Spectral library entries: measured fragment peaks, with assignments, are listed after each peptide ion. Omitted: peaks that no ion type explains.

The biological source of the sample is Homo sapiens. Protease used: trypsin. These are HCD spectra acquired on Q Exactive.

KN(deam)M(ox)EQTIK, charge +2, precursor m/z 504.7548
101.107 61 a1
102.055 37 Imm-E
129.102 999 y1-18
130.086 269 y1-17
147.113 401 y1
226.118 122 b2-18
227.103 42 b2-17
244.129 144 b2
260.197 98 y2
361.244 71 y3
375.161 37 b6^2+
472.755 280 prec-64^2+
489.304 46 y4
496.244 146 prec-17^2+
618.347 58 y5
648.269 40 b5
685.318 37 b6-64
701.381 200 y6-64
731.301 58 b6-18
749.313 145 b6
765.380 207 y6
798.397 88 b7-64
816.406 433 y7-64
834.404 60 a7
862.394 83 b7
880.406 410 y7
Est. probability: 99%

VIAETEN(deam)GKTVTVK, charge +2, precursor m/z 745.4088
129.102 99 y1-18
130.086 79 y1-17
147.113 181 y1
173.092 61 internal AE-28
185.129 54 internal IA
185.165 999 a2
201.087 188 internal AE
213.087 33 internal ET-18
213.160 684 b2
231.098 49 internal ET
246.181 83 y2
284.124 65 internal AET-18
284.197 291 b3
302.134 102 internal AET
314.170 52 internal IAE
347.229 137 y3
385.244 73 a4
413.239 108 b4
431.176 35 internal AETE
446.297 51 y4
488.769 32 y9^2+
496.276 45 b5-18
514.286 43 b5
530.288 42 y10-18^2+
539.292 219 y10^2+
547.344 101 y5
594.808 104 y11-18^2+
603.813 155 y11^2+
630.326 166 y12-18^2+
639.332 694 y12^2+
675.438 42 y6
686.868 42 y13-18^2+
695.874 191 y13^2+
732.460 445 y7
736.403 107 prec-18^2+
758.355 33 b7
829.476 56 y8-18
847.487 650 y8
958.518 86 y9-18
976.530 368 y9
1059.566 73 y10-18
1077.577 643 y10
1143.588 49 b11
1188.606 80 y11-18
1206.620 290 y11
1226.622 32 b12-18
1244.636 40 b12
1259.647 138 y12-18
1277.657 823 y12
Est. probability: 99%

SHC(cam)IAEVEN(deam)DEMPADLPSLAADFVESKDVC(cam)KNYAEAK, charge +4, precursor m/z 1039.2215
102.055 57 Imm-E
104.053 104 Imm-M
129.102 42 y1-18
141.102 54 internal PA-28
169.097 81 internal PA
185.092 41 internal PS
218.150 49 y2
225.098 54 b2
231.061 52 internal N(deam)D
284.124 619 internal PAD
342.093 74 internal EN(deam)D-18
360.103 150 internal EN(deam)D
369.213 212 internal PSLA
385.128 85 b3
397.208 202 internal PADL
418.230 52 y4
489.145 65 internal EN(deam)DE
498.212 112 b4
555.277 71 internal PSLAAD
569.249 138 b5
581.293 54 y5
643.252 66 b11^2+
695.332 50 y6
698.291 262 b6
781.383 105 y21^3+
797.359 342 b7
894.435 56 y15^2+
913.449 128 y25^3+
926.401 276 b8
951.947 40 y16^2+
952.452 55 y16^2+ iso1
983.461 58 y8
987.466 97 y17^2+
1022.984 156 y18^2+
1079.529 77 y19^2+
1082.529 52 y9
1123.042 94 y20^2+
1156.454 112 b10
1162.559 72 y21-18^2+
1171.568 999 y21^2+
1197.552 67 y10
1228.110 117 y22^2+
1285.496 268 b11
1285.632 77 y23^2+
1286.129 140 y23^2+ iso1
1321.141 67 y24^2+
1360.671 61 y25-18^2+
1369.670 430 y25^2+
1388.542 45 a12
1398.525 38 b12-18
1412.683 60 y12
1416.538 342 b12
1541.725 70 y13
1787.864 39 y15
Est. probability: 95%

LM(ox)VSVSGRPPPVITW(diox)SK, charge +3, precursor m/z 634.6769
129.102 287 y1-18
130.086 79 y1-17
147.113 132 y1
159.113 58 internal VS-28
187.108 51 internal VS
197.128 153 b2-64
219.116 94 internal M(ox)V-28
234.145 121 y2
247.111 42 internal M(ox)V
261.127 470 b2
360.195 87 b3
429.217 41 b4-18
435.187 83 y3-17
452.214 69 y3
553.261 186 y4
666.345 78 y5
678.866 253 y12^2+
728.399 217 y13^2+
762.910 67 y14-18^2+
763.411 71 y14-18^2+ iso1
771.915 732 y14^2+
812.445 97 y15-18^2+
821.450 999 y15^2+
862.463 47 y7
862.967 84 y16-64^2+
894.967 113 y16^2+
959.517 43 y8
976.556 74 b10-64
1056.571 236 y9
Est. probability: 90%

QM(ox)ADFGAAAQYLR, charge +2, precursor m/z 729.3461
101.071 135 a1
120.081 840 Imm-F
136.076 185 Imm-Y
175.119 319 y1
212.102 83 b2-64
258.090 86 b2-18
259.075 497 b2-17
276.100 96 b2
288.202 92 y2
330.111 225 b3-17
444.153 113 b4-18
445.138 386 b4-17
451.267 104 y3
579.327 106 y4
649.227 122 b6-17
650.361 260 y5
720.339 487 prec-18^2+
721.398 408 y6
792.436 237 y7
849.456 999 y8
996.525 623 y9
1111.549 284 y10
1182.588 630 y11
Est. probability: 99%